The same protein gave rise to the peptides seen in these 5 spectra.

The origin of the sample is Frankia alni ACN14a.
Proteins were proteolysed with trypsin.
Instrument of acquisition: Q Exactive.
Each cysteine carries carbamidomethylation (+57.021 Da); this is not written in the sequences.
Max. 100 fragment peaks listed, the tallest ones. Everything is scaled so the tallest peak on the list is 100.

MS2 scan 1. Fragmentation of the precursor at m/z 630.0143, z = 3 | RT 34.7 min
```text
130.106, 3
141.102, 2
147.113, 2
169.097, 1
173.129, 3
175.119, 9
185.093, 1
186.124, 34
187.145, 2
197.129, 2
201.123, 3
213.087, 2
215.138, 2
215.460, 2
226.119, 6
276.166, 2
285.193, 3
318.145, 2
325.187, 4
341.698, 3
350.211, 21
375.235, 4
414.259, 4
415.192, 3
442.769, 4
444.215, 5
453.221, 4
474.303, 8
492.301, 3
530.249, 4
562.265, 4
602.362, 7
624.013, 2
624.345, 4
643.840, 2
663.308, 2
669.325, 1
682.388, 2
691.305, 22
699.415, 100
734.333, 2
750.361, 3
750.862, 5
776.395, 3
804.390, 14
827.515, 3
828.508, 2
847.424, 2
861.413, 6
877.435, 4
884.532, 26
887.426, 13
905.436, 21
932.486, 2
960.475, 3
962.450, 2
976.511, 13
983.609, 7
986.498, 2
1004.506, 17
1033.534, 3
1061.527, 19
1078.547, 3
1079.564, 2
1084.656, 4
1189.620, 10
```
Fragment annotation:
175.12  y1
276.17  y2
375.24  y3
474.30  y4
602.36  y5
699.42  y6
350.21  y6^2
827.52  y7
414.26  y7^2
884.53  y8
442.77  y8^2
983.61  y9
492.30  y9^2
1084.66  y10
415.19  b3
562.27  b4
691.31  b5
804.39  b6
905.44  b7
453.22  b7^2
1004.51  b8
1061.53  b9
1189.62  b10
643.84  b11^2
682.39  y6-NH3
341.70  y6-NH3^2
887.43  b7-H2O
444.22  b7-H2O^2
986.50  b8-H2O
663.31  a5
776.40  a6
976.51  a8
1033.53  a9
624.01  p-H2O^3
624.35  p-NH3^3
173.13  internal-TV-CO
186.12  internal-GK
187.15  internal-LT-CO
197.13  internal-LT-H2O
201.12  internal-TV
215.14  internal-LT
226.12  internal-PQ
285.19  internal-VGK
325.19  internal-PQV
Top hit: REEFELTVGKPQVVTR, very strong

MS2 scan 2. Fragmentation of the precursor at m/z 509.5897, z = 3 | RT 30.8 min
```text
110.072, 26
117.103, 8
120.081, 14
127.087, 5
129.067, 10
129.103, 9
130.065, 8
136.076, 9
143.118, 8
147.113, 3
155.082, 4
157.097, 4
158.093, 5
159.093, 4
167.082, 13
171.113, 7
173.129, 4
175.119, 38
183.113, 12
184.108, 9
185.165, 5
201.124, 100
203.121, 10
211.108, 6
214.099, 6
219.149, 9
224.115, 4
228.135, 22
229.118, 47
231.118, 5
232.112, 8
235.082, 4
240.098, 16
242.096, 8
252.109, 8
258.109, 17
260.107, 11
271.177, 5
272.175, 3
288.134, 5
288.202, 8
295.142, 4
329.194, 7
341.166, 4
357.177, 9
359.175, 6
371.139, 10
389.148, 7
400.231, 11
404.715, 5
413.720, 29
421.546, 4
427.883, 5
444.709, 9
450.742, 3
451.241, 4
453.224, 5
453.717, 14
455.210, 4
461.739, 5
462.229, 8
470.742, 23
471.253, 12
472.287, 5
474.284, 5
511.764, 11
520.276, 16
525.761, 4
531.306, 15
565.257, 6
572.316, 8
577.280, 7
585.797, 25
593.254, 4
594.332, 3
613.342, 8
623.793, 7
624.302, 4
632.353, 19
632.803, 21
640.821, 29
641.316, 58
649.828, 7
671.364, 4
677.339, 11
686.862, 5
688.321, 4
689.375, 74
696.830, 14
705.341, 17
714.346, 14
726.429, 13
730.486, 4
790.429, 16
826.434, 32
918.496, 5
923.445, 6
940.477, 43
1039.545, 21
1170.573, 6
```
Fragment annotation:
175.12  y1
288.20  y2
474.28  y3
531.31  y4
632.35  y5
689.38  y6
826.43  y7
413.72  y7^2
940.48  y8
470.74  y8^2
1039.55  y9
520.28  y9^2
585.80  y10^2
649.83  y11^2
714.35  y12^2
229.12  b2
357.18  b3
158.09  y1-NH3
271.18  y2-NH3
671.36  y6-H2O
404.72  y7-H2O^2
923.45  y8-NH3
461.74  y8-H2O^2
462.23  y8-NH3^2
511.76  y9-NH3^2
577.28  y10-NH3^2
640.82  y11-H2O^2
641.32  y11-NH3^2
705.34  y12-H2O^2
211.11  b2-H2O
201.12  a2
203.12  internal-MV-CO
224.12  internal-NH-CO
231.12  internal-MV
232.11  internal-QM-CO
240.10  internal-EQ-H2O
252.11  internal-NH
258.11  internal-EQ
260.11  internal-QM
359.18  internal-QMV
371.14  internal-EQM-H2O
389.15  internal-EQM
110.07  imm(H)
159.09  imm(W)
Top hit: VEQMVNHGTGWIR, very strong

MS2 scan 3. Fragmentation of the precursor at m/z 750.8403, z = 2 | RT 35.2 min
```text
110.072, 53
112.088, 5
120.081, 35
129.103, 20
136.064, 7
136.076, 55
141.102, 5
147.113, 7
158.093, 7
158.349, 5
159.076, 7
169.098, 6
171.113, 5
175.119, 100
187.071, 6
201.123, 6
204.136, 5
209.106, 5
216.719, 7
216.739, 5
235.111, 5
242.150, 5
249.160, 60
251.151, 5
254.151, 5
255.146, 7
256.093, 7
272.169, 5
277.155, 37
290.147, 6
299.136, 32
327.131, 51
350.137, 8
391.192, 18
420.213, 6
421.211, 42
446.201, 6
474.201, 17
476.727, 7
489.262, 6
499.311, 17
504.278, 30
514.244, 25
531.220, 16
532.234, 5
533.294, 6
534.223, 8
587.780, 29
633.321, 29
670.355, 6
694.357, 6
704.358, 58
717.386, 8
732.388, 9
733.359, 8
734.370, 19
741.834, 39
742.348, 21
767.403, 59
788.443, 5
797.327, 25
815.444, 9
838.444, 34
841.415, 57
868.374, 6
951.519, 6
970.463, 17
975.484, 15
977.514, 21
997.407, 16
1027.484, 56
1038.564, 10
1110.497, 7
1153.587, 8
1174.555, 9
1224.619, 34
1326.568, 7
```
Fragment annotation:
175.12  y1
290.15  y2
391.19  y3
504.28  y4
633.32  y5
704.36  y6
841.42  y7
421.21  y7^2
970.46  y8
1027.48  y9
514.24  y9^2
1174.56  y10
587.78  y10^2
256.09  b3
327.13  b4
474.20  b5
531.22  b6
797.33  b8
868.37  b9
997.41  b10
1110.50  b11
1326.57  b13
158.09  y1-NH3
476.73  y8-H2O^2
299.14  a4
741.83  p-H2O^2
159.08  internal-GE-CO
187.07  internal-GE
209.11  internal-HA
110.07  imm(H)
112.09  imm(R-NH3)
120.08  imm(F)
Top hit: [-17.0265]-QSGAFGEHAELTDR, very strong
Looks chimeric with: IYADSIAPHLSEGK, 2+, precursor 750.89. Ions: y1 147.11, y2 204.14, b2 277.16, y4 420.21, y5 533.29, y6 670.36, b7 734.37, y7 767.40, y8 838.44, y10 1038.56, y11 1153.59, y12 1224.62

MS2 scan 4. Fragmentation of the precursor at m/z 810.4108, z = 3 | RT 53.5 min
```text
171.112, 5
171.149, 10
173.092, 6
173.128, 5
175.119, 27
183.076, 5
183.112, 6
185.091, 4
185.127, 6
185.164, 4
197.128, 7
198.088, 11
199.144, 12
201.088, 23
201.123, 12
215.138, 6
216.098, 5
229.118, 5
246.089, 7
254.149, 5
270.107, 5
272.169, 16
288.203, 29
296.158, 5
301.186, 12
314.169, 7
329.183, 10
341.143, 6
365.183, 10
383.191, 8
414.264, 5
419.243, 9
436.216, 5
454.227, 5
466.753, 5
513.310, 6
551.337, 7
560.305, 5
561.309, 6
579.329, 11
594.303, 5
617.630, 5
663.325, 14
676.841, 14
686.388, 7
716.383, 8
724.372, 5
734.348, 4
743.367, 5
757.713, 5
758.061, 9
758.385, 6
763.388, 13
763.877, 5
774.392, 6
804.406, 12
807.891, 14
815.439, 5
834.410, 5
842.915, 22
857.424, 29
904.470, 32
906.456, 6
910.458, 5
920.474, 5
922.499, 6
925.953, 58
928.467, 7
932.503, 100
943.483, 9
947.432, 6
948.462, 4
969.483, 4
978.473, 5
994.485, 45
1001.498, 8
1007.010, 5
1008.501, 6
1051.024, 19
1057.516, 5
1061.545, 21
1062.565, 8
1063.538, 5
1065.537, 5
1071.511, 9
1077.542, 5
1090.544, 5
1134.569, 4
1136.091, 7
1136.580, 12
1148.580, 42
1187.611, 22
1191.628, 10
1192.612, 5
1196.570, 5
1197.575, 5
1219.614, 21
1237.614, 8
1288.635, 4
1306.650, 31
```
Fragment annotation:
175.12  y1
288.20  y2
904.47  y7
1196.57  y9
676.84  y10^2
734.35  y11^2
807.89  y12^2
857.42  y13^2
925.95  y14^2
994.49  y15^2
1051.02  y16^2
1136.09  y18^2
216.10  b3
329.18  b4
579.33  b6
716.38  b7
1077.54  b10
763.39  b13^2
978.47  b16^2
1071.51  b18^2
198.09  b3-H2O
561.31  b6-H2O
969.48  b16-H2O^2
301.19  a4
804.41  p-H2O^3
1197.58  y9+i
Top hit: GTGLLHHVFDRYEPWFGELR, very strong

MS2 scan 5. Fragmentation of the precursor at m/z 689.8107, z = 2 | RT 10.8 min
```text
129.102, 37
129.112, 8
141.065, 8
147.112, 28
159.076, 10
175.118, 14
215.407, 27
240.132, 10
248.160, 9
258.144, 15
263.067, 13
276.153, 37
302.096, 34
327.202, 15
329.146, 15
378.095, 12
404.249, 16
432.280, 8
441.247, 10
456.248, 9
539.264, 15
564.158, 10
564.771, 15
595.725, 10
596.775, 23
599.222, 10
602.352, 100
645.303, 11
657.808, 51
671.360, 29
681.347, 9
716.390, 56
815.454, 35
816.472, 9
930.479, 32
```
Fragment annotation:
147.11  y1
276.15  y2
404.25  y3
602.35  y5
716.39  y6
815.45  y7
930.48  y8
539.26  y9^2
596.78  y10^2
302.10  b3
564.16  b5
129.10  y1-H2O
258.14  y2-H2O
159.08  a2
657.81  p-CH4SO^2
263.07  internal-DM[+15.9949]
327.20  internal-PTK
329.15  internal-DVN
378.10  internal-DDM[+15.9949]
Top hit: ADDM[+15.9949]DVNPTKEK, very strong

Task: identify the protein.
Large ribosomal subunit assembly factor BipA (typA, Q0RCR8).

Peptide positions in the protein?
QSGAFGEHAELTDR (30-43), REEFELTVGKPQVVTR (382-397), VEQMVNHGTGWIR (433-445), GTGLLHHVFDRYEPWFGELR (468-487), ADDMDVNPTKEK (536-547).

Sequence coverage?
75 of 611 residues, which is 12%.